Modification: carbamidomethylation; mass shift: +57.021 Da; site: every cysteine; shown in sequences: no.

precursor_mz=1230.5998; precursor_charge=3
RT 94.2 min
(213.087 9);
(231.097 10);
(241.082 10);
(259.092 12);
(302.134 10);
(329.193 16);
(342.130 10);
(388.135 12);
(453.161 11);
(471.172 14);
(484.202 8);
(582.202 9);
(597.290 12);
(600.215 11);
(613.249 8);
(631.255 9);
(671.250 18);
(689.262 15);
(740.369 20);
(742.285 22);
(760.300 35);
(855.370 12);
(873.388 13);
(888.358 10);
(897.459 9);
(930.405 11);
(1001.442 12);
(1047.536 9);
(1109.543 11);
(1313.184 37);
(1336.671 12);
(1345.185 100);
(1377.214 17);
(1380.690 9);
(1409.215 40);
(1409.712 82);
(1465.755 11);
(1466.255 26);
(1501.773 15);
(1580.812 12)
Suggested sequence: EEETEAAIGAPPTATEGPETKPVLM[Oxidation]ALAEGPGAEGPR
Conf.: fairly confident, 90%
Modified residues: oxidation on M25
Backbone bonds with an ion: 10 of 36
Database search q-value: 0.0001
Organism: Homo sapiens
Observed mass: 3688.778 Da
Residues whose order the peaks leave open: T4-A6, P11-K21, P22-E29, G30-E34, G35-R37
Assigned peaks: 329.19 y3, 740.37 y8, 1580.81 y16, 1345.19 y27++, 1380.69 y28++, 1409.22 y29++, 1465.76 y30++, 259.09 b2, 388.14 b3, 689.26 b6, 760.30 b7, 873.39 b8, 930.41 b9, 1001.44 b10, 1313.18 y27-CH4SO++, 1336.67 y27-NH3++, 1377.21 y29-CH4SO++, 241.08 b2-H2O, 471.17 b4-H2O, 600.22 b5-H2O, 671.25 b6-H2O, 742.29 b7-H2O, 855.37 b8-H2O, 231.10 a2, 302.13 int TEA, 597.29 int PPTATE, 1409.71 y29++ 13C, 1466.26 y30++ 13C

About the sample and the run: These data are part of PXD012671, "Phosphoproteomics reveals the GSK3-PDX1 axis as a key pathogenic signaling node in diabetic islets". Organisms in this study: Homo sapiens and Mus musculus. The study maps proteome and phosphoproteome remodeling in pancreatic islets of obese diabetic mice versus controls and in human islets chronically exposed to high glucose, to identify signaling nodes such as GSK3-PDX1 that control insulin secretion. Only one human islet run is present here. Sample conditions: material: pancreatic islets. The protein sample was treated with trypsin for digestion. Note that the data were acquired on Q Exactive with HCD fragmentation.